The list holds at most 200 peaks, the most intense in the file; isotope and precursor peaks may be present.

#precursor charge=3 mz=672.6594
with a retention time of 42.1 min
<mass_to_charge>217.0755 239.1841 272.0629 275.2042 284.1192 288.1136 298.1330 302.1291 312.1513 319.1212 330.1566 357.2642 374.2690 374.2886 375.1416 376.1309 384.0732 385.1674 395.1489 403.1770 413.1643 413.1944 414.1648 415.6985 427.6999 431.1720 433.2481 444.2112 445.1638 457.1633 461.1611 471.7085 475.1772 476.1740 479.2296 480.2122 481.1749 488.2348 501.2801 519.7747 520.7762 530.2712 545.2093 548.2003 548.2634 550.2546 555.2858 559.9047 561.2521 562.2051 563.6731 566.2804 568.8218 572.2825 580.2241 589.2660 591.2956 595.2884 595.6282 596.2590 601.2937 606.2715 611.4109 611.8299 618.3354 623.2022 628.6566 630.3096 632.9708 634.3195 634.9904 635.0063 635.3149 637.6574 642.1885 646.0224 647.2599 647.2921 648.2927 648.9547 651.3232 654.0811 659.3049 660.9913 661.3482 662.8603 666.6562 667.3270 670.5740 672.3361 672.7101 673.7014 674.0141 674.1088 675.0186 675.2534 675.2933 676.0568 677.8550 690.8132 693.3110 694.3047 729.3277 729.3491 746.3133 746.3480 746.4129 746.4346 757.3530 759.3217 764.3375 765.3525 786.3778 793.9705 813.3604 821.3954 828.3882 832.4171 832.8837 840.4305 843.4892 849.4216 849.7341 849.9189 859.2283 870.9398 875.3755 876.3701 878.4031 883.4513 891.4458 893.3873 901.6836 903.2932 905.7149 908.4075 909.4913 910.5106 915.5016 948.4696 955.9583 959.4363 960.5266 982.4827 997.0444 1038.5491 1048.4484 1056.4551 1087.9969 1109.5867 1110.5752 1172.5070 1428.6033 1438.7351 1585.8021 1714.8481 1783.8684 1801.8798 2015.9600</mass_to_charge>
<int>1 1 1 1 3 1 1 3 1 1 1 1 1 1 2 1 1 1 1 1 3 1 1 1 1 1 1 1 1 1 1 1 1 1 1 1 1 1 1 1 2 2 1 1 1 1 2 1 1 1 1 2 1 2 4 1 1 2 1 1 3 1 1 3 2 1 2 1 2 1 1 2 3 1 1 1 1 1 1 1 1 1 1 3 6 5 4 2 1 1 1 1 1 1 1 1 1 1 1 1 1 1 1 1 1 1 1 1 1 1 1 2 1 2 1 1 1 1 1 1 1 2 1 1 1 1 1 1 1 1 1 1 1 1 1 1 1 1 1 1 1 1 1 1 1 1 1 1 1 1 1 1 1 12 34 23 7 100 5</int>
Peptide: DVSEFDTLAEYKEDVKK
Probability correct: 99%
Elemental formula: C89H138N20O33
Mass error: -8.5 ppm
Share of listed intensity explained: 62%
Cleavages seen: 14 of 16
Observed mass: 2014.956 Da
Assignments: 1801.8798 y(15); 1585.8021 y(13); 1714.8481 y(14); 1438.7351 y(12); 1783.8684 y(15)-H2O; 2015.9600 p; 666.6562 p-H2O+++; 413.1643 b(4)-H2O; 284.1192 b(3)-H2O; 302.1291 b(3); 611.8299 y(10)++; 601.2937 y(15)+++; 618.3354 y(5); 849.4216 y(14)-NH3++; 572.2825 y(14)+++; 555.2858 y(9)++; 634.3195 y(16)+++; 1038.5491 y(8); 519.7747 y(8)++; 909.4913 y(7); 675.2534 b(6)-H2O; 1109.5867 y(9); 431.1720 b(4); 374.2690 y(3); 414.1648 b(4)-H2O isotope; 403.1770 a(4); 690.8132 b(12)-H2O++; 849.9189 y(14)-NH3++ isotope; 746.4346 y(6); 275.2042 y(2); 764.3375 b(13)++

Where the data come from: Proteins were proteolysed with trypsin.